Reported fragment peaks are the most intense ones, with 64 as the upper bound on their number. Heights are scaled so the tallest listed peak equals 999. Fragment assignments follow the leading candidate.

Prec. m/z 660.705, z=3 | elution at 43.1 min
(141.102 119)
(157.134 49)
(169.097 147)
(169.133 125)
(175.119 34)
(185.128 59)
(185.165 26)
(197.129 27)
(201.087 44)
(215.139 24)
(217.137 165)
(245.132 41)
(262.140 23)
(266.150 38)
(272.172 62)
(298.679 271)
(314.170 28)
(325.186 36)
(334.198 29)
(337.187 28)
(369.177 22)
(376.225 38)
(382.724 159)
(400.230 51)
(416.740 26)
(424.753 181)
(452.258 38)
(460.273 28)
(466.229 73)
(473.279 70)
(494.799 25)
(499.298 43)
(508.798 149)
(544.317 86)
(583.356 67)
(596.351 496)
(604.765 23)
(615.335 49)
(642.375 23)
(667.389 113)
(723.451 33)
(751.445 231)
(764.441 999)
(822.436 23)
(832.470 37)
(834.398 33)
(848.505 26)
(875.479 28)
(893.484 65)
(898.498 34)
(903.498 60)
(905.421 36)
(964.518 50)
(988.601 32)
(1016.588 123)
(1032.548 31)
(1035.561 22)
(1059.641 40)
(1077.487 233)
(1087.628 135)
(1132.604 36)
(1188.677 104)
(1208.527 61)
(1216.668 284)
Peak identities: [(175.119, "y1 +R"), (272.172, "y2 +P"), (400.230, "y3 +Q"), (499.298, "y4 +V"), (596.351, "y5 +P"), (298.679, "y5++"), (667.389, "y6 +A"), (334.198, "y6++"), (764.441, "y7 +P"), (382.724, "y7++"), (893.484, "y8 +E"), (964.518, "y9 +A"), (1035.561, "y10 +A"), (1132.604, "y11 +P"), (615.335, "y12++ +P"), (898.498, "y17++"), (185.128, "b2 +LA"), (314.170, "b3 +E"), (583.356, "b5 +LR"), (751.445, "b7 +PA"), (376.225, "b7++"), (848.505, "b8 +P"), (424.753, "b8++"), (473.279, "b9++ +P"), (1016.588, "b10 +A"), (508.798, "b10++"), (1087.628, "b11 +A"), (544.317, "b11++"), (1216.668, "b12 +E"), (903.498, "b18++"), (875.479, "y8-H2O"), (157.134, "a2"), (723.451, "a7"), (1188.677, "a12"), (141.102, "internal-PA-CO"), (169.097, "internal-PA"), (169.133, "internal-PV-CO"), (197.129, "internal-PV"), (201.087, "internal-AE"), (266.150, "internal-PAP"), (325.186, "internal-PVQ"), (337.187, "internal-APPA"), (369.177, "internal-PAAE"), (466.229, "internal-PPAAE")]
Suggested sequence: LAELRPAPPAAEPAPVQPR, probability 99%
Mods: none
Formula: C89H146N26O25
Theoretical neutral mass: 1979.0952 Da
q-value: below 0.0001
Protein match: Peptidoglycan-binding domain 1 protein (Pden_4743, A1BBB0)
Location: 345-363
Organism: Paracoccus denitrificans
Order taken from the database: L1-A2, L4-R5, P6-A7

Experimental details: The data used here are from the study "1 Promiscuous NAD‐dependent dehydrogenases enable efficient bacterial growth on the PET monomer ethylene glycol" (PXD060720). Sampled organism(s): Paracoccus denitrificans SD1. Recorded for this sample: material: cells. The protease used was trypsin. Tandem mass spectra were obtained on Orbitrap Exploris 480 by means of HCD fragmentation.